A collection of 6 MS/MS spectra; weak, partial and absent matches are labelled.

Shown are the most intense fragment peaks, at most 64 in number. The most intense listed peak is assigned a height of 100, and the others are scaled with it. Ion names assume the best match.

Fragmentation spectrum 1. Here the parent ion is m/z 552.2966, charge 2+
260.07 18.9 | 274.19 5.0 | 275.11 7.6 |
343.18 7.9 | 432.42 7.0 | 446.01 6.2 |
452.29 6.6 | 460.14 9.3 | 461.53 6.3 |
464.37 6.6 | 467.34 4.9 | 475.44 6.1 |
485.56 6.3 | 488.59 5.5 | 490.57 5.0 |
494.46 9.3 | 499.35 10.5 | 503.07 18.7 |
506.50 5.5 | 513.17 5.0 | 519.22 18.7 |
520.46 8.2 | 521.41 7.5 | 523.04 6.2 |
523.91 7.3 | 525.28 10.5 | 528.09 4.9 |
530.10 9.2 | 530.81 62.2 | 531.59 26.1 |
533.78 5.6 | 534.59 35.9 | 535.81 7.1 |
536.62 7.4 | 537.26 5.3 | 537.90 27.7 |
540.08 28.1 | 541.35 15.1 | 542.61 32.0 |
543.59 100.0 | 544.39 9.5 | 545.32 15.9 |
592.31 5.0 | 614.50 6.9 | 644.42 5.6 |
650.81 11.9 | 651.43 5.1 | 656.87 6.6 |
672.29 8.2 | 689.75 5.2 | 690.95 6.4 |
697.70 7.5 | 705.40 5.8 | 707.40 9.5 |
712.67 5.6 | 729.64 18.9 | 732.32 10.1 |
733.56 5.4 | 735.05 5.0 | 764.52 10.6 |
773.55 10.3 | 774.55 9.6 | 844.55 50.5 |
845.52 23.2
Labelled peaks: nothing assigned
Candidate: no reliable match

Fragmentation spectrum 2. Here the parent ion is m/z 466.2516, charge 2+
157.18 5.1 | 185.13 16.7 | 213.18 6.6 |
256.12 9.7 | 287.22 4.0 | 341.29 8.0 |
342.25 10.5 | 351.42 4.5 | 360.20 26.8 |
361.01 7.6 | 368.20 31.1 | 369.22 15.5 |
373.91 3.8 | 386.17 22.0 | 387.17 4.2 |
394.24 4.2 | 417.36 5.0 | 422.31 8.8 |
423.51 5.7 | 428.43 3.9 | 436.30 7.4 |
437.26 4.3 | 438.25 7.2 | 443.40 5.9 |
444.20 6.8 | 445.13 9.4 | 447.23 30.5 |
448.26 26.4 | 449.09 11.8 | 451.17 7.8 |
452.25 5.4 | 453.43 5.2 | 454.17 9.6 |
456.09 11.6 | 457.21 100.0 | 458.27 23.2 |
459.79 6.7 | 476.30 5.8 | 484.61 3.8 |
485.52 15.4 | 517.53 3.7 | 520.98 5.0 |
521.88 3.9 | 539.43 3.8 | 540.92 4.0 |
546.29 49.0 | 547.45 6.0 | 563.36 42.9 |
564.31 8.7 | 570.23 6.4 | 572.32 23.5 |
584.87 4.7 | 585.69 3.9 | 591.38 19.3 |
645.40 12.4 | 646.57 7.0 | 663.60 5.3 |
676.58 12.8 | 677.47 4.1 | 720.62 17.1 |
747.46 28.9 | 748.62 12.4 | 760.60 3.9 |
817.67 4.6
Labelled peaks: nothing assigned
Candidate: none found

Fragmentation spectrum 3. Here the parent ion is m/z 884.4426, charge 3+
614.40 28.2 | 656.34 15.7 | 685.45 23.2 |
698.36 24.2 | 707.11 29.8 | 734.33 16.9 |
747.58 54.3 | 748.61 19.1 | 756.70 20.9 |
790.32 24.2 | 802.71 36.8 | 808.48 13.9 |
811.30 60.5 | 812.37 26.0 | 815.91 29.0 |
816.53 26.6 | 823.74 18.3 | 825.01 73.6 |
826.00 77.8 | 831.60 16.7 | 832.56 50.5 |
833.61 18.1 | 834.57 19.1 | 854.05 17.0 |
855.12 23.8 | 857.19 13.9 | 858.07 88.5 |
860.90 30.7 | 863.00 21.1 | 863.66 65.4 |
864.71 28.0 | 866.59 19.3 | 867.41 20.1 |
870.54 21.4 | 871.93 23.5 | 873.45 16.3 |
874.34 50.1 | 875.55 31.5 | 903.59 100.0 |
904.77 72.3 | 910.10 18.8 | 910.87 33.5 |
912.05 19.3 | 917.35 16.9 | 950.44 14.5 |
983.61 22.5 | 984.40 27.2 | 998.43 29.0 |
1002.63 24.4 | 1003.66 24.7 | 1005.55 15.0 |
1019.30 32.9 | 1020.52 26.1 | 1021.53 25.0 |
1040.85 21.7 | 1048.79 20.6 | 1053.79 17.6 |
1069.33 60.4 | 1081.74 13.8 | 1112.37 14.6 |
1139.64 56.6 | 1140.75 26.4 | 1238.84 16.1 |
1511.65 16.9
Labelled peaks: nothing assigned
Candidate: unassigned

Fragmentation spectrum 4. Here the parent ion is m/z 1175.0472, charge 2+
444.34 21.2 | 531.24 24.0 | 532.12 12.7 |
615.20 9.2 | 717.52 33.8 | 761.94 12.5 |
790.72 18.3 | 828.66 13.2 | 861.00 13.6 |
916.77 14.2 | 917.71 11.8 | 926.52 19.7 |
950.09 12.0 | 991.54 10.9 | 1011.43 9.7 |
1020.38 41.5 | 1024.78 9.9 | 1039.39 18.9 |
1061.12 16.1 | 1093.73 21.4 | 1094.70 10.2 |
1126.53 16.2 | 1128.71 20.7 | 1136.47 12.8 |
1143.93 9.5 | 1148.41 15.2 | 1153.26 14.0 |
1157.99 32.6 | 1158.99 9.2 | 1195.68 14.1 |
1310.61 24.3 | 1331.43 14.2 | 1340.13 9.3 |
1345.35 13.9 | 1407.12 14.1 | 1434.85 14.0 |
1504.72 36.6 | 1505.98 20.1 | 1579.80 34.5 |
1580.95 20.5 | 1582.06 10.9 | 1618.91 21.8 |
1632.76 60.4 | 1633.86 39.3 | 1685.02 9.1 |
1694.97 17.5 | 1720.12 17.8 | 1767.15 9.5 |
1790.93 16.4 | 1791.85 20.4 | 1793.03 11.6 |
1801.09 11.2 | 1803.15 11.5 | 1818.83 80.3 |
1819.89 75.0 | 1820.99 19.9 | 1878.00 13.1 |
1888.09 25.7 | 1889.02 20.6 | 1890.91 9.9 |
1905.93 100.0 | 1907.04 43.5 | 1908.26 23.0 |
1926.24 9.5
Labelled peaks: 444.34 [y4], 531.24 [y5], 717.52 [y7], 1310.61 [y12], 1579.80 [y14], 790.72 [y14²⁺], 1694.97 [y15], 991.54 [y18²⁺], 1020.38 [y19²⁺], 1093.73 [y20²⁺], 926.52 [b8], 1126.53 [b10], 1504.72 [b13], 1632.76 [b14], 1818.83 [b16], 1905.93 [b17], 1580.95 [y14 13C], 1633.86 [b14 13C], 1819.89 [b16 13C], 1907.04 [b17 13C]
Candidate: YFGGTEDRLSC[+57.0215]FAQSVSPAEK [99%]
Elemental formula: C102H153N27O35S | Share of listed intensity explained: 54% | Source protein: Fascin (Fscn1, Q61553) | Protein's organism: Mus musculus

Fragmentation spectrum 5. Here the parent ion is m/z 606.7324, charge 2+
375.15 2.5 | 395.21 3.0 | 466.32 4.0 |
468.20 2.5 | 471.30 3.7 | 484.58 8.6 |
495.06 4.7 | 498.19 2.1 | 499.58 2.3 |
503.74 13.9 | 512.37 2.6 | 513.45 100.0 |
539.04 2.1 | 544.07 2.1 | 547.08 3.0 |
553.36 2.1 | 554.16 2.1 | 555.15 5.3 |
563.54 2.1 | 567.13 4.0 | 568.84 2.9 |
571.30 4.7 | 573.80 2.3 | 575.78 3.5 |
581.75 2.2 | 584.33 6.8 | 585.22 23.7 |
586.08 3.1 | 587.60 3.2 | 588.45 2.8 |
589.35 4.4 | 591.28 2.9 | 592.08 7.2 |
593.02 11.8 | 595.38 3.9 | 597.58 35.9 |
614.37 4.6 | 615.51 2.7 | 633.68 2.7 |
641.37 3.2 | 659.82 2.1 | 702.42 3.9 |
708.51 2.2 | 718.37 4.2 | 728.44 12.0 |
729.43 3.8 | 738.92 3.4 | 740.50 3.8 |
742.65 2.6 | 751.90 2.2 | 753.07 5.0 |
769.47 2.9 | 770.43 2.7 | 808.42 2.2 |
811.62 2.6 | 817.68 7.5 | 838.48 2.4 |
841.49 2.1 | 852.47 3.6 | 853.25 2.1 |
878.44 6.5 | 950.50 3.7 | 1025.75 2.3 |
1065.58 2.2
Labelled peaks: nothing assigned
Candidate: no reliable match

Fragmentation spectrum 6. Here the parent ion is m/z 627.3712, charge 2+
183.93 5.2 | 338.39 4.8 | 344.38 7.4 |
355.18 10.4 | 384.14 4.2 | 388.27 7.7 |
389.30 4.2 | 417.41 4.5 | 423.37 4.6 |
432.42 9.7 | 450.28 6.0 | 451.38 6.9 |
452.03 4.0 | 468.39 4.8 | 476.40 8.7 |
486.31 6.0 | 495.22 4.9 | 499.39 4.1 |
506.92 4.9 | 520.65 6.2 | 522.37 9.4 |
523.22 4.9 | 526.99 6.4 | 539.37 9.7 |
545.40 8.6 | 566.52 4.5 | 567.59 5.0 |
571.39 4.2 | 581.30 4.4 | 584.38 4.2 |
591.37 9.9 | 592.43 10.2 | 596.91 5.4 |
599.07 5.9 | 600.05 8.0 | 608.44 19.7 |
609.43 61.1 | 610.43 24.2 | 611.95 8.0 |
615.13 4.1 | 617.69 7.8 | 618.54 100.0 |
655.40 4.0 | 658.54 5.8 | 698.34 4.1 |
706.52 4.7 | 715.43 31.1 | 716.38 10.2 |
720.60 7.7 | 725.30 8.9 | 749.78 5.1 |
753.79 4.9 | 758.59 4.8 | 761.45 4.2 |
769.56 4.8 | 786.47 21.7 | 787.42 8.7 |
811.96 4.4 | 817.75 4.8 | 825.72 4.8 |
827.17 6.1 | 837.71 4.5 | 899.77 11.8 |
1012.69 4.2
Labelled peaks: nothing assigned
Candidate: unassigned

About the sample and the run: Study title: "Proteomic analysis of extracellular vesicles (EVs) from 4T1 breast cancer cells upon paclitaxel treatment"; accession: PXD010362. Biological source: Mus musculus. The study asks how chemotherapy changes the protein cargo of extracellular vesicles released by mouse 4T1 breast cancer cells. Cells were treated for 72 h with paclitaxel or its vehicle, cremophor, and EVs were isolated by ultracentrifugation for proteomics. Two acquisition batches each hold paired paclitaxel and vehicle samples. Acquired on LTQ Orbitrap Elite. Low-resolution MS/MS; allow 0.5 m/z on fragment masses.